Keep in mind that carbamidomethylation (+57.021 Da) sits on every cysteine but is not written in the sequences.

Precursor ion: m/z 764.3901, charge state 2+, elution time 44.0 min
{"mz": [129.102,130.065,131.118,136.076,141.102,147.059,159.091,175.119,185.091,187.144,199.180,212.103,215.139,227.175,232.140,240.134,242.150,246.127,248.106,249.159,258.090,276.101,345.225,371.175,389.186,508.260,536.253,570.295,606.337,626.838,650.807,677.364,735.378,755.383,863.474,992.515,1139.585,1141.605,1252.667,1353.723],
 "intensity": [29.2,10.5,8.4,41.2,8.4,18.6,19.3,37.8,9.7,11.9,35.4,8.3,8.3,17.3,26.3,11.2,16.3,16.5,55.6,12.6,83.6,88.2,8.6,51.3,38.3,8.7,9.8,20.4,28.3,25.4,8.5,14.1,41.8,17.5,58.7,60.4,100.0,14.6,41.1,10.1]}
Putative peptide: (+43.01)-MTIFEKENFIGR (90%)
Calculated mass: 1526.7551 Da | Explained intensity: 76% | From protein: Beta-crystallin A3 (CRYBA1, P05813) | Location: 126-137
Fragment matches:
* 147.059 = a1
* 175.119 = y1
* 187.144 = int TI-CO
* 215.139 = int TI
* 232.140 = y2
* 248.106 = a2
* 258.090 = b2-H2O
* 276.101 = b2
* 345.225 = y3
* 371.175 = b3-H2O
* 389.186 = b3
* 508.260 = a4
* 536.253 = b4
* 570.295 = y9^2
* 606.337 = y5
* 626.838 = y10^2
* 677.364 = y11^2
* 735.378 = y6
* 755.383 = p-H2O^2
* 863.474 = y7
* 992.515 = y8
* 1139.585 = y9
* 1252.667 = y10
* 1353.723 = y11

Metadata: This sample is of Homo sapiens origin. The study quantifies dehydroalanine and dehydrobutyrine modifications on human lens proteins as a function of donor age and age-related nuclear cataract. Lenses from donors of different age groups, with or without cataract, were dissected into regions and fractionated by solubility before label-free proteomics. The protease used was trypsin. MS/MS on Q Exactive, fragmentation by HCD.